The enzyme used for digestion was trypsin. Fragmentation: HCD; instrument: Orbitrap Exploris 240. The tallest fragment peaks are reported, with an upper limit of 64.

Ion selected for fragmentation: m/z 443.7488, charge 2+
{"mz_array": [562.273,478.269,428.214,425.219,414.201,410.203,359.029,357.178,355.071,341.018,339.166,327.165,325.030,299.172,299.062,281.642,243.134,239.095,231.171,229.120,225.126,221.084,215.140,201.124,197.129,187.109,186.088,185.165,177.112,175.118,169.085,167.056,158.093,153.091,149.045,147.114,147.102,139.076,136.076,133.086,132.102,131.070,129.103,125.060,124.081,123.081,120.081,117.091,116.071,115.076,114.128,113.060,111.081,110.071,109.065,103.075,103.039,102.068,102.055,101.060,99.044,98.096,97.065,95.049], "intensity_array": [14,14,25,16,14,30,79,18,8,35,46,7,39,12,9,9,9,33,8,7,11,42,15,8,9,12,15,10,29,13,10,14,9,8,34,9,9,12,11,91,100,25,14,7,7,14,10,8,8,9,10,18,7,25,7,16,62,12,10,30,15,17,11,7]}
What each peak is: y1 +L at 132.102; y2 +V at 231.171; b2 +EL at 243.134; b3 +N at 357.178; b4 +A at 428.214; b2-H2O at 225.126; b3-H2O at 339.166; b4-H2O at 410.203; a1 at 102.055; a2 at 215.140; int LNA at 299.172; int NAID at 414.201
Leading candidate: ELNAIDVL
Confidence in the match: 99%
Modifications: none | Elemental formula: C39H67N9O14 | Monoisotopic mass: 885.4807 Da | Precursor mass error: +2.6 ppm | Matched intensity: 24% | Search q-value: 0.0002 | Source protein: Fructose-bisphosphate aldolase class 2 (fbaA, P0AB72) | Location: 352-359 | Organism: Escherichia coli | Order taken from the database: E1-L2, I5-D6